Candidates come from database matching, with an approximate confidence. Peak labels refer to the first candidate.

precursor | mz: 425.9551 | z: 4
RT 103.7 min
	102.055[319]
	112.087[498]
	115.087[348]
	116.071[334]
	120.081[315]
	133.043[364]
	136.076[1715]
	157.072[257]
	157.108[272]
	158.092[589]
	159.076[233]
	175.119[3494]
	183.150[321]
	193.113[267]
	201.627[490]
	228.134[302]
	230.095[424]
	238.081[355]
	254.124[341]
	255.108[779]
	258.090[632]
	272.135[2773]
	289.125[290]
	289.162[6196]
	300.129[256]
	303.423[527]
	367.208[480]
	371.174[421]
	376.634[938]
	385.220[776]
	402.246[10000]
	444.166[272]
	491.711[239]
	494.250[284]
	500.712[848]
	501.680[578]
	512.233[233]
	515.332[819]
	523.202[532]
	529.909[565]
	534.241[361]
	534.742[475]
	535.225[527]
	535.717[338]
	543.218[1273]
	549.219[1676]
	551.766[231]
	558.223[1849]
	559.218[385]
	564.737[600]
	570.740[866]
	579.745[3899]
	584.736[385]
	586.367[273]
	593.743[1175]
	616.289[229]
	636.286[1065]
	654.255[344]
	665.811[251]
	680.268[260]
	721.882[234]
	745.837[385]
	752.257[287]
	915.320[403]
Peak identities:
402.246: y3
289.162: y2
175.119: y1
272.135: y2-NH3
136.076: Y immonium
515.332: y4
385.220: y3-NH3
258.090: internal PC[+57.0215]
158.092: y1-NH3
112.087: R-NH3 immonium
201.627: y3²⁺
230.095: internal PC[+57.0215]-CO
371.174: b3
915.320: b7
745.837: y12²⁺
133.043: C(cam) immonium
183.150: a2
102.055: E immonium
228.134: internal LN
752.257: b6
586.367: y5
157.108: y1-H2O
193.113: y3-NH3²⁺
665.811: y11²⁺
159.076: internal SA
551.766: y9²⁺
616.289: y10²⁺
What it could be:
1. LPC[+57.0215]VEDYLSAILNR plus a calcium ion in place of two protons (+37.947 Da), site not determined - very likely, 90%
Source protein: Albumin (Alb, P07724)
Observed mass: 1699.791 Da

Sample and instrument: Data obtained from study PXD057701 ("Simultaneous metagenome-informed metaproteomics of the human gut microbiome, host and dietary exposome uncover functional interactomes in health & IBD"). The study's record names Homo sapiens and Mus musculus. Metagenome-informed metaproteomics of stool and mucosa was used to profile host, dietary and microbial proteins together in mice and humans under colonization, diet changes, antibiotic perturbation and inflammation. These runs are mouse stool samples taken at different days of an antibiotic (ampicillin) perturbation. Enzyme used for proteolysis: trypsin. The data were collected using HCD fragmentation.